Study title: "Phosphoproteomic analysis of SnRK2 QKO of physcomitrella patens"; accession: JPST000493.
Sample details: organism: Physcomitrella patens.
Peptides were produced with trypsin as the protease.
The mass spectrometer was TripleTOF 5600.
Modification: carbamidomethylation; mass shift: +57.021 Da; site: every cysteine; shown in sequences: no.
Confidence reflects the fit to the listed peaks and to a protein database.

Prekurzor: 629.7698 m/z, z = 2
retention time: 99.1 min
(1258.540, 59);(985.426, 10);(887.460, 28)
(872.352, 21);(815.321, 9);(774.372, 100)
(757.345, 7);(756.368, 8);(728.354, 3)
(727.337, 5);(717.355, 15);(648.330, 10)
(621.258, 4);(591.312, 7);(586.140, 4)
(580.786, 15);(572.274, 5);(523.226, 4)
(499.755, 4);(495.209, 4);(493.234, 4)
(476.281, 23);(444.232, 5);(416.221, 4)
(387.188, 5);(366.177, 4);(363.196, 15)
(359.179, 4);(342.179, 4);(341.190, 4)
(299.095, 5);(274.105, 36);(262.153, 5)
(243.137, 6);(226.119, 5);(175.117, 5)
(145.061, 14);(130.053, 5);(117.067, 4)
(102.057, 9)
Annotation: 175.117 y1 +R; 262.153 y2 +S; 363.196 y3 +T; 476.281 y4 +L; 591.312 y5 +D; 648.330 y6 +G; 815.321 y7 +S[Phospho]; 872.352 y8 +G; 985.426 y9 +L; 145.061 b2 +SG; 274.105 b3 +E; 387.188 b4 +L; 717.355 y7-H3PO4; 359.179 y7-H3PO4 2+; 774.372 y8-H3PO4; 887.460 y9-H3PO4; 444.232 y9-H3PO4 2+; 117.067 a2; 580.786 p-H3PO4 2+; 621.258 p-NH3 2+
Best candidate: SGELGS[Phospho]GDLTSR (0.99)
Molecular formula: C46H80N15O24P
Calculated mass: 1257.5238 Da
Mass error: +1.0 ppm
Explained intensity: 69%
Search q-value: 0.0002
Precursor neutral mass: 1257.525 Da
Residues the ladder does not order: S1-G2